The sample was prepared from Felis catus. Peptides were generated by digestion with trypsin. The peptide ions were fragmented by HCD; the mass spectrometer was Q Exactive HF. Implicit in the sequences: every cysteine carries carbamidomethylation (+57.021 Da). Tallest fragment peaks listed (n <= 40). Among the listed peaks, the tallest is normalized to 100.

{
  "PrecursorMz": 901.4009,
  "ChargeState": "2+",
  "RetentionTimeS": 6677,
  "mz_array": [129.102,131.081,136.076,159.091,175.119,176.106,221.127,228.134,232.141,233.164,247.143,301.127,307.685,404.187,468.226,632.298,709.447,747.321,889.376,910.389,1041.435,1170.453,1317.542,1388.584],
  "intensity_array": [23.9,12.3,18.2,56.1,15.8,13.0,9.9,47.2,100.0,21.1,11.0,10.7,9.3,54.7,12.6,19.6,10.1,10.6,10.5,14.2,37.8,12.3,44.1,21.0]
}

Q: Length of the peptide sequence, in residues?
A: It has 15 residues.

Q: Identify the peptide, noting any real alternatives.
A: LNWAFEMYDLDGDGR
Chance of being right: 99%

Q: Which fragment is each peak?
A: 136.076 -> Imm-Y, 159.091 -> Imm-W, 175.119 -> y1, 228.134 -> b2, 232.141 -> y2, 301.127 -> int(NW), 404.187 -> y4, 468.226 -> b4-NH3, 632.298 -> y6, 747.321 -> y7, 910.389 -> y8, 1041.435 -> y9, 1317.542 -> y11, 1388.584 -> y12

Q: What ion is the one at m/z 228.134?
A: Ion b2 is the peak at m/z 228.134: the first 2 residues (LN), charge 1+.

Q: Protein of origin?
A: Hippocalcin-like protein 4 (HPCAL4, A0ABI8AHS7), residues 166 to 180.